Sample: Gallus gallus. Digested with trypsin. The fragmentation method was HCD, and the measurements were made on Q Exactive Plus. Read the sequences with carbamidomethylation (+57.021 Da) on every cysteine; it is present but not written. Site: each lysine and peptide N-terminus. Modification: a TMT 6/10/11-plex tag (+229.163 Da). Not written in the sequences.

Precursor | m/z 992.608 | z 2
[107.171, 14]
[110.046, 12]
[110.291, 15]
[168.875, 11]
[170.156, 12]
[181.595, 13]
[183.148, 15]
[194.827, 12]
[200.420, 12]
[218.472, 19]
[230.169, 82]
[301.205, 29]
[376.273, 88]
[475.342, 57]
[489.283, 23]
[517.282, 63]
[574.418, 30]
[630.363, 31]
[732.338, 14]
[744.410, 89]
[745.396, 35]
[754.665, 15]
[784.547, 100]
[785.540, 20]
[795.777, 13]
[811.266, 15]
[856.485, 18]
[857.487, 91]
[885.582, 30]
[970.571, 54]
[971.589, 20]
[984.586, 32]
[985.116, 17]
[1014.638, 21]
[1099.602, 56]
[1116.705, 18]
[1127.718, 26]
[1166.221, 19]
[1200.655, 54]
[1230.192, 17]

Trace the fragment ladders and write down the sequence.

The precursor appears at m/z 992.608 with charge 2+; its neutral mass is 1983.201 Da.

Series: y; read from: C-terminus; start: water plus a proton (19.018):
y1 376.273: +357.255 = K(+229.16)
y2 475.342: +99.069 = V
y3 574.418: +99.076 = V
y5 784.547: +210.129 = possibly L/I + P (order not shown)
y6 885.582: +101.035 = T
y7 1014.638: +129.056 = E
y8 1127.718: +113.080 = L/I
What is left from the last y ion to MH+: 856.49 = an unread stretch

b ladder, read from the N-terminal end, beginning with a proton (1.007):
b1 301.205: +300.198 = A with the terminal +229.16
b3 517.282: +216.077 = possibly D + T, or E + S (order not shown)
b4 630.363: +113.081 = L/I
b5 744.410: +114.047 = N
b6 857.487: +113.077 = L/I
b7 970.571: +113.084 = L/I
b8 1099.602: +129.031 = E
b9 1200.655: +101.053 = T

Result: A<gap 216.077>LNLLET<gap 210.129>VVK, incomplete where a mass is shown. L is written for L/I.

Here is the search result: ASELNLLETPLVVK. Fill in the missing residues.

The gap of 216.077 is SE, calculated 216.075.
The gap of 210.129 is PL, calculated 210.137.
The whole peptide comes to 1983.202 Da, against 1983.201 measured.

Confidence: 99%
Identified fragments:
376.27,y1
475.34,y2
574.42,y3
784.55,y5
885.58,y6
1014.64,y7
1127.72,y8
301.21,b1
517.28,b3
630.36,b4
744.41,b5
857.49,b6
970.57,b7
1099.60,b8
1200.66,b9
489.28,a3
230.17,cleaved tag